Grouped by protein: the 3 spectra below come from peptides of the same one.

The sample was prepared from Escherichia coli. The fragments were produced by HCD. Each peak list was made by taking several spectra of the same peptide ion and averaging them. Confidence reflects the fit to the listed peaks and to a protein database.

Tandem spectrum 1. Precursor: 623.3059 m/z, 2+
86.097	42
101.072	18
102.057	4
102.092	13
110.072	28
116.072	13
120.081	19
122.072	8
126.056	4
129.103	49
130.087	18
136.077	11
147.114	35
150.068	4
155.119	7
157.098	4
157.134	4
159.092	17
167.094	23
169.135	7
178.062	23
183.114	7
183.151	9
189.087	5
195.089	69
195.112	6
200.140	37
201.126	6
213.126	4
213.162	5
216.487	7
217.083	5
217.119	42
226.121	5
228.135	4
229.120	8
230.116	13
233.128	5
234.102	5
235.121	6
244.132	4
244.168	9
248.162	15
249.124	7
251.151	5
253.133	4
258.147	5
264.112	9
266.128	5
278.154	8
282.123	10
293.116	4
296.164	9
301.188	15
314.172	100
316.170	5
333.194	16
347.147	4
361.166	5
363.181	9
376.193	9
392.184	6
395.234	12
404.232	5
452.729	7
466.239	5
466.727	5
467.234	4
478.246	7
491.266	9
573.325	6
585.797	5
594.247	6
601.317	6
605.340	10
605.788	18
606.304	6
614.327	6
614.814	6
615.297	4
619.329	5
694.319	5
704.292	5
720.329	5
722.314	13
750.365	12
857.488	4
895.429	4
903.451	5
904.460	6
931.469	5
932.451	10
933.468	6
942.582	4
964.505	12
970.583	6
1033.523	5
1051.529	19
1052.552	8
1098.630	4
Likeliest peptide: GHSTIMQSAWK
Reliability: high
Fragment ions:
y1 +K: 147.114
y2 +W: 333.194
y3 +A: 404.232
y4 +S: 491.266
y5 +Q: 619.329
y6 +M: 750.365
y8 +TI: 964.505
y9 +S: 1051.529
b2 +GH: 195.089
b3 +S: 282.123
y1-H2O: 129.103
y1-NH3: 130.087
y2-NH3: 316.170
y5-H2O: 601.317
y9-H2O: 1033.523
y10-H2O++: 585.797
b3-H2O: 264.112
b5-H2O: 478.246
a2: 167.094
L/I immonium: 86.097
Q immonium: 101.072
H immonium: 110.072
W immonium: 159.092

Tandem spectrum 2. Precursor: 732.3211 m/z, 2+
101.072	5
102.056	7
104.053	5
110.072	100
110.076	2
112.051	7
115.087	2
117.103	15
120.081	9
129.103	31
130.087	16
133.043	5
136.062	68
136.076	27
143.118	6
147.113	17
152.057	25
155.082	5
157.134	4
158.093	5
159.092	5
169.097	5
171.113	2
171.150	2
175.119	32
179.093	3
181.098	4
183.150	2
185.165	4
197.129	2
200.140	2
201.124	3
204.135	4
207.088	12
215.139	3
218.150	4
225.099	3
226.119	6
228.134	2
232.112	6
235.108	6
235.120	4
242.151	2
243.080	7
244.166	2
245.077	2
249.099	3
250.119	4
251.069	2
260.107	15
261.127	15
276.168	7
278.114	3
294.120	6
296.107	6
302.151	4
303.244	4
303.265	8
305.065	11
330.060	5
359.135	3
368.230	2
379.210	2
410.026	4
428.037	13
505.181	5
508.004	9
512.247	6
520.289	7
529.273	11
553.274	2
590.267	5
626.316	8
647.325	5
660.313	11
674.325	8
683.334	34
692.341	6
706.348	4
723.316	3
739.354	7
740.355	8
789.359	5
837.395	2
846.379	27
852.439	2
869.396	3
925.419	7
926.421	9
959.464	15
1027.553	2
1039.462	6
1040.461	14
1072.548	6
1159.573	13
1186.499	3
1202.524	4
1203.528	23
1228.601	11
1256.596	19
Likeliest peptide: H(ph)SSLLGEMPQER
Reliability: high
Fragment ions:
y1 +R: 175.119
y4 +PQE: 529.273
y5 +M: 660.313
y6 +E: 789.359
y7 +G: 846.379
y8 +L: 959.464
y9 +L: 1072.548
y10 +S: 1159.573
b2 +H(ph)S: 305.065
b4 +SL: 505.181
y1-NH3: 158.093
y4-NH3: 512.247
y11-H2O: 1228.601
prec-H3PO4++: 683.334
prec-H2O++: 723.316
Q immonium: 101.072
E immonium: 102.056
M immonium: 104.053
H immonium: 110.072

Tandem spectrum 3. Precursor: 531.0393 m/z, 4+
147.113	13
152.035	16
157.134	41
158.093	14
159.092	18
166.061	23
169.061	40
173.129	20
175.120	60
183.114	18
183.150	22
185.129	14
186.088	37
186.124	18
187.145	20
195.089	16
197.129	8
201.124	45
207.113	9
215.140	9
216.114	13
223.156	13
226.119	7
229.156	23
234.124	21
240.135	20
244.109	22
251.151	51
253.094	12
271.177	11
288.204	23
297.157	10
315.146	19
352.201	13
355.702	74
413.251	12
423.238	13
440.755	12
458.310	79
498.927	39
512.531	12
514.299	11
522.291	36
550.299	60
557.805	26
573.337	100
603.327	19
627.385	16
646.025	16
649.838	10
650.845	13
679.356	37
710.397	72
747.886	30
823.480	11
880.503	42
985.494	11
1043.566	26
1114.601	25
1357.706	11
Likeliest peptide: GQKVTIHGWAYGIHDGLLR
Reliability: high
Fragment ions:
y1 +R: 175.120
y2 +L: 288.204
y4 +GL: 458.310
y5 +D: 573.337
y6 +H: 710.397
y6++: 355.702
y7 +I: 823.480
y8 +G: 880.503
y8++: 440.755
y9 +Y: 1043.566
y9++: 522.291
y10 +A: 1114.601
y10++: 557.805
y11++ +W: 650.845
y12 +G: 1357.706
y12++: 679.356
y13++ +H: 747.886
y13+++: 498.927
y16+++ +VTI: 603.327
y17+++ +K: 646.025
b2 +GQ: 186.088
b4 +KV: 413.251
b5 +T: 514.299
b6 +I: 627.385
b12++: 649.838
y2-NH3: 271.177
b2-NH3: 169.061
b3-NH3: 297.157
a2: 158.093
VT-CO internal: 173.129
VT-H2O internal: 183.114
TI-CO internal: 187.145
HG internal: 195.089
TI-H2O internal: 197.129
VT internal: 201.124
TI internal: 215.140
GW-CO internal: 216.114
IH-CO internal: 223.156
GW internal: 244.109
IH internal: 251.151
HD internal: 253.094
GWA internal: 315.146
TIH internal: 352.201
W immonium: 159.092

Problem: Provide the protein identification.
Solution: Carbonic anhydrase 2 (can, P61517).

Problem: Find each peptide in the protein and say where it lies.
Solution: HSSLLGEMPQER (130-141), GHSTIMQSAWK (159-169), GQKVTIHGWAYGIHDGLLR (171-189).

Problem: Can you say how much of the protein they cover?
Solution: A total of 42 of 220 residues (19%).